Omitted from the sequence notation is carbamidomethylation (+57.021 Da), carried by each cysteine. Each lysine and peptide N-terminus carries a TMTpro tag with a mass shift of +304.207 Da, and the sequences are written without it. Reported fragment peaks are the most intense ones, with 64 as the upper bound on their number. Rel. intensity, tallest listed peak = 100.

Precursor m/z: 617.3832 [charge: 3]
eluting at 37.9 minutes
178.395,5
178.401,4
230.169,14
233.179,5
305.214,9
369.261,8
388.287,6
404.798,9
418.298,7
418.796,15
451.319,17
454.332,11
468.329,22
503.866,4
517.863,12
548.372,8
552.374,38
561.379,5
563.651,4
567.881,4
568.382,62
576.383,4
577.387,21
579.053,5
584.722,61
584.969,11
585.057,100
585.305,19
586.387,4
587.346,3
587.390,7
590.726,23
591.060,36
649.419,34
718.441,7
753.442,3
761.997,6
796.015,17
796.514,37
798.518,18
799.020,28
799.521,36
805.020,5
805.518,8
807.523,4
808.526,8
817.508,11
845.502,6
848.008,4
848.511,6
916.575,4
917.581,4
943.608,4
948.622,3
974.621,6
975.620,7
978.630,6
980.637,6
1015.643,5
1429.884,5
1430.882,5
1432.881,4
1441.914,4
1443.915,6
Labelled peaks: y1+ 451.319, y3+ 649.419, b1++ 369.261, b2++ 418.796, b3++ 468.329, b4++ 517.863, y4-H3PO4+ 718.441, y5-H3PO4+ 817.508, y6-H3PO4+ 916.575, y7-H3PO4+ 1015.643, p-H3PO4+++ 584.722, intact tag 305.214, p-H3PO4+++ 13C 585.057, y6-H3PO4+ 13C 917.581
Leading candidate: KVVVS(ph)PTK
Match confidence: 98%
Modifications: phosphorylation on S5 | Calculated monoisotopic mass: 1849.1260 Da | Share of listed intensity explained: 35% | Cleavages seen: 6 of 7 | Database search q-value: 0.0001 | Source protein: Nucleolin (NCL, P19338) | Position in protein: 63-70 | Species: Homo sapiens | Measured neutral mass: 1849.128 Da | Residues the ladder does not order: P6-T7

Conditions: Sample source (organism): Homo sapiens. Experimental condition: extract: phosphopeptide enrichment (Fe-NTA). Proteins were proteolysed with trypsin. Peptides were fragmented with HCD and the spectra were recorded on Orbitrap Fusion Lumos.